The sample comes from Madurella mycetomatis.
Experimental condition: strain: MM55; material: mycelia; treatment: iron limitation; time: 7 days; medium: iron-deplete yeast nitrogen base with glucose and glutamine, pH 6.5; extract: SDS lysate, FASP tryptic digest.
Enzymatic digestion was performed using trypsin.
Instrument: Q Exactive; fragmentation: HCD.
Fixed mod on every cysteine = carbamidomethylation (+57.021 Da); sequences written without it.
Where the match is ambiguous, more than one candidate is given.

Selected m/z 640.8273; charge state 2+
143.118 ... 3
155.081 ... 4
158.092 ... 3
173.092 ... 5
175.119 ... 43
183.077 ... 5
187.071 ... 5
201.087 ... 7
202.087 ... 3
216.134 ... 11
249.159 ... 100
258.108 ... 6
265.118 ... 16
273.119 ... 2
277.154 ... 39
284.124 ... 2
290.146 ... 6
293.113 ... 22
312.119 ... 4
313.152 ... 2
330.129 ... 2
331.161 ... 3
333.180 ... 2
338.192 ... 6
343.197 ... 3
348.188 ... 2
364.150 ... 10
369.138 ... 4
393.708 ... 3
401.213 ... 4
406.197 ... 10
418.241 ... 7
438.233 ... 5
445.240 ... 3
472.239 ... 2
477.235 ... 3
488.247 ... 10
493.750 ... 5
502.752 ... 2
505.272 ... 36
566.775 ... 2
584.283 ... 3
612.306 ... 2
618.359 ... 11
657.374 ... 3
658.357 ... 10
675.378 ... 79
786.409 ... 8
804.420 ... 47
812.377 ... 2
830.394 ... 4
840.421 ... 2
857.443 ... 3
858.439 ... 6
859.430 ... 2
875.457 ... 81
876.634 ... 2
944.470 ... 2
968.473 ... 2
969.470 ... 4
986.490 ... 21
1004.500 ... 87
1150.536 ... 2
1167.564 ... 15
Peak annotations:
* 158.092 = y1-NH3
* 173.092 = int(EA-CO)
* 175.119 = y1
* 183.077 = int(EA-H2O)
* 187.071 = int(EG)
* 201.087 = int(EA)
* 216.134 = int(SK)
* 249.159 = a2
* 258.108 = int(AEG)
* 265.118 = int(YE-CO)
* 273.119 = y2-NH3
* 277.154 = b2
* 290.146 = y2
* 293.113 = int(YE)
* 312.119 = int(EAE-H2O)
* 313.152 = int(SKD-H2O)
* 330.129 = int(EAE)
* 331.161 = int(SKD)
* 338.192 = y6(2+)
* 364.150 = int(YEA)
* 393.708 = y7-H2O(2+)
* 401.213 = y3-NH3
* 406.197 = b3
* 418.241 = y3
* 438.233 = y8(2+)
* 477.235 = b4
* 488.247 = y4-NH3
* 493.750 = y9-H2O(2+)
* 502.752 = y9(2+)
* 505.272 = y4
* 584.283 = y10(2+)
* 618.359 = y5
* 658.357 = y6-NH3
* 675.378 = y6
* 786.409 = y7-H2O
* 804.420 = y7
* 857.443 = y8-H2O
* 858.439 = y8-NH3
* 875.457 = y8
* 986.490 = y9-H2O
* 1004.500 = y9
* 1150.536 = y10-NH3
* 1167.564 = y10
Candidates:
- LYEAEGISKDR: 0.99
Modified residues: none
Formula: C55H89N15O20
Error: -0.6 ppm
Share of listed intensity explained: 93%
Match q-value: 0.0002
Protein's organism: Madurella mycetomatis
Cleavage: one end was not made by the enzyme